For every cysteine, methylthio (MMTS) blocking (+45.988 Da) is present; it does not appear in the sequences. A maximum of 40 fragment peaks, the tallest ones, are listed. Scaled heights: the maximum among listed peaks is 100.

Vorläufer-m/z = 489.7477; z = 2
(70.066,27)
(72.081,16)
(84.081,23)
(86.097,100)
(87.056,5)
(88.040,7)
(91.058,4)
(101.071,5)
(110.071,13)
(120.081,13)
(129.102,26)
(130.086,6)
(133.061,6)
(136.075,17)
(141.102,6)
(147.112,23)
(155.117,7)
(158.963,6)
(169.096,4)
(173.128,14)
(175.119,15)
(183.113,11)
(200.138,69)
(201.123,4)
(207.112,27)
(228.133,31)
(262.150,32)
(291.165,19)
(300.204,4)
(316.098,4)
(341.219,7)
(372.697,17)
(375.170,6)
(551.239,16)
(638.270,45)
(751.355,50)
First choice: NLLSSSDSR
Confidence in the match: very high, 99%
Theoretical neutral mass: 977.4778 Da
Precursor mass error: +3.1 ppm
Matched intensity: 59%
Backbone bonds with an ion: 5 of 8
Taxon: Saccharomyces cerevisiae
Measured neutral mass: 977.481 Da
Peak labels:
immonium L/I 86.097
a1 87.056
immonium D 88.040
int(LS-CO) 173.128
y1 175.119
int(LS-H2O) 183.113
a2 200.138
int(LS) 201.123
b2 228.133
y2 262.150
b3 341.219
y5 551.239
y6 638.270
y7 751.355

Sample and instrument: The sample comes from Saccharomyces cerevisiae. The sample: material: whole cell lysate, affinity pulldown eluate; medium: YPD; time: mid-exponential phase. The protease here was trypsin. Instrument used: Q Exactive.